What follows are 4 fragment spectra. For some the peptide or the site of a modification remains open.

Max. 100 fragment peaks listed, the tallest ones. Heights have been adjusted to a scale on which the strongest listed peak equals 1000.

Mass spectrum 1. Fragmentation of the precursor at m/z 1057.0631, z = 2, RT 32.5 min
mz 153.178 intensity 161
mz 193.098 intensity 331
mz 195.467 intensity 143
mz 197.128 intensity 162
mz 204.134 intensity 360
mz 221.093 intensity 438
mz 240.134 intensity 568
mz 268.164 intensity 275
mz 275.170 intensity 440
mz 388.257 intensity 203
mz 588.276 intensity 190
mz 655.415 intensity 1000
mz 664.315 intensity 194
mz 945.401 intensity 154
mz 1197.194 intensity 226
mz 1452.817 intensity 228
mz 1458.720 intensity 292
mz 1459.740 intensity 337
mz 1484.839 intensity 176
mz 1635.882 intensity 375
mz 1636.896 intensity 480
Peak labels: 204.134 = y2 +GK, 275.170 = y3 +A, 388.257 = y4 +L, 655.415 = y7 +PVA, 1635.882 = y16, 221.093 = b2 +GY, 1458.720 = b13, 664.315 = b12-H2O²⁺, 193.098 = a2, 197.128 = internal PV, 268.164 = internal PVA, 1636.896 = y16 iso1
First choice: GYEKPSPIQEESIPVALAGK - 90%
Modifications: none
Calculated mass: 2112.1103 Da
Order taken from the database: G1-Y2, E3-K4, P5-I13, P14-A16, G19-K20

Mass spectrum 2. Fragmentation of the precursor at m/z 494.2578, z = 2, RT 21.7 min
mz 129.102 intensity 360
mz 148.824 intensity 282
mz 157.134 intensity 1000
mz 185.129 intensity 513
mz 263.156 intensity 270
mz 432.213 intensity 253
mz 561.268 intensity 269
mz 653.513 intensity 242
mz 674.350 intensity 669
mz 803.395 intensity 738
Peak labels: 432.213 = y3 +QER, 561.268 = y4 +E, 674.350 = y5 +L, 803.395 = y6 +E, 185.129 = b2 +AL, 157.134 = a2
First choice: ALELEQER - 90%
Modifications: none
Calculated mass: 986.5033 Da
Order taken from the database: A1-L2, Q6-R8

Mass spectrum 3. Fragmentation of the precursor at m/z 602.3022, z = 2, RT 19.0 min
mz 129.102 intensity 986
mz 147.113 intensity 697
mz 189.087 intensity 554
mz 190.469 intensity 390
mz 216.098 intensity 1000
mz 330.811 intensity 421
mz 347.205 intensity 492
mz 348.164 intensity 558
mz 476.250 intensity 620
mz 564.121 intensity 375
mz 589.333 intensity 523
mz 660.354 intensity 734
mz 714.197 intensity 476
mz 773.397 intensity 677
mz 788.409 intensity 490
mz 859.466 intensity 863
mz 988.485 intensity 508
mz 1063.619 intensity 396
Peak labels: 347.205 = y3 +TAR, 476.250 = y4 +E, 589.333 = y5 +I, 859.466 = y8 +AQA, 216.098 = b2 +TN
First choice: TNEAQAIETAR - 95%
Modifications: none
Calculated mass: 1202.5891 Da
Order taken from the database: T1-N2, A4-A6, T9-R11

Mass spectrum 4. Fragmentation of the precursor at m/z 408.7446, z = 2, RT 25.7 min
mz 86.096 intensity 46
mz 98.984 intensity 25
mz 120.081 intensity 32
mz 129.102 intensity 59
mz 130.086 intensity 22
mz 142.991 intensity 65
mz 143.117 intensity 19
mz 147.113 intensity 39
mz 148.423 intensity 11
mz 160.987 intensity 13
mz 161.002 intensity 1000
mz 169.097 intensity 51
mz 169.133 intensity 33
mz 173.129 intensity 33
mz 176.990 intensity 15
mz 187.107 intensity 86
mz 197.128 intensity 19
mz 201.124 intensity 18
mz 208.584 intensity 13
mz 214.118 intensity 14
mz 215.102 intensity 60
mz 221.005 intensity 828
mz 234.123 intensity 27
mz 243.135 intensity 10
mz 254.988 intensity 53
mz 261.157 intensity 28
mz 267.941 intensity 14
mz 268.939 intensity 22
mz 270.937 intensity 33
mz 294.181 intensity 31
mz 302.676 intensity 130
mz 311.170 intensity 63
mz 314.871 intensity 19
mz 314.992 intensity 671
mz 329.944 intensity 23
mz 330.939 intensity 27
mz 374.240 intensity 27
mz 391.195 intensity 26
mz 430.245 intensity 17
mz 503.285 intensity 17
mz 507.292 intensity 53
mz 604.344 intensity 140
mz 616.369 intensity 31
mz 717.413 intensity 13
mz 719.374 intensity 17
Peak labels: 147.113 = y1 +K, 261.157 = y3 +GG, 374.240 = y4 +L, 503.285 = y5 +E, 616.369 = y6 +L, 717.413 = y7 +T, 201.124 = b2 +VT, 129.102 = y1-H2O, 130.086 = y1-NH3, 187.107 = y2-NH3, 243.135 = y5-H2O²⁺, 173.129 = a2, 86.096 = L/I immonium
First choice: VTLELGGK - 75%; LSIEINK - 5%; LSLELGGK - 5%

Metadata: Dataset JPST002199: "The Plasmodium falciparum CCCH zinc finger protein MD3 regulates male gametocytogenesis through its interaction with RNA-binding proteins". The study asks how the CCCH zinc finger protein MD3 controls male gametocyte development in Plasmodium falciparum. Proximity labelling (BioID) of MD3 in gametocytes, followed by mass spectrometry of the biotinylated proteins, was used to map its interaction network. Digest: trypsin. The technique used to fragment the peptides was HCD.